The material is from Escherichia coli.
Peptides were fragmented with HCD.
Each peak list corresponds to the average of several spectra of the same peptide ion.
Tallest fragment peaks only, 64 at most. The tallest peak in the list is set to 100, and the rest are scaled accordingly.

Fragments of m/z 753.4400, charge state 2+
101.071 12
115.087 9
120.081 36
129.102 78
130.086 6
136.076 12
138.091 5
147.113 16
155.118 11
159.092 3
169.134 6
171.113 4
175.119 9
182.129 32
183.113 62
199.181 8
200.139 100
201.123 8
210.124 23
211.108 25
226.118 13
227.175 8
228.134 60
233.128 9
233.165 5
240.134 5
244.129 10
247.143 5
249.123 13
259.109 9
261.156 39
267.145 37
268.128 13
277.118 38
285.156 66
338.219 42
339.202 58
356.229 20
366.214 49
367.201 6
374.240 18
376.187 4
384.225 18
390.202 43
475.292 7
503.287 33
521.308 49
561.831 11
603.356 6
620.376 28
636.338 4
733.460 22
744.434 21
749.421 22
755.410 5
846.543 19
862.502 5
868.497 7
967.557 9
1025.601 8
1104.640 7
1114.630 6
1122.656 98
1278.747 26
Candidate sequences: {"QVGVPY(+15.99)IIVFLNK": "99%"}
Modifications: oxidation on Y6
Molecular formula: C73H116N16O18
Intensity explained: 78%
Cleavages seen: 11 of 12
Assignments: 101.071: a(1) | 120.081: imm(F) | 129.102: y(1)-H2O | 130.086: y(1)-NH3 | 136.076: imm(Y) | 147.113: y(1) | 199.181: internal-II-CO | 200.139: a(2) | 210.124: b(2)-H2O | 211.108: b(2)-NH3 | 227.175: internal-II | 228.134: b(2) | 244.129: y(2)-NH3 | 247.143: internal-VF | 249.123: internal-PY(+15.99)-CO | 261.156: y(2) | 267.145: b(3)-H2O | 268.128: b(3)-NH3 | 277.118: internal-PY(+15.99) | 285.156: b(3) | 356.229: y(3)-H2O | 366.214: b(4)-H2O | 367.201: b(4)-NH3 | 374.240: y(3) | 376.187: internal-VPY(+15.99) | 384.225: b(4) | 390.202: internal-PY(+15.99)I | 503.287: internal-PY(+15.99)II | 521.308: y(4) | 561.831: y(9)(2+) | 603.356: y(5)-NH3 | 620.376: y(5) | 733.460: y(6) | 744.434: precursor-H2O(2+) | 749.421: internal-PY(+15.99)IIVF | 755.410: b(7)-H2O | 846.543: y(7) | 868.497: b(8)-H2O | 967.557: b(9)-H2O | 1025.601: y(8) | 1114.630: b(10)-H2O | 1122.656: y(9) | 1278.747: y(11)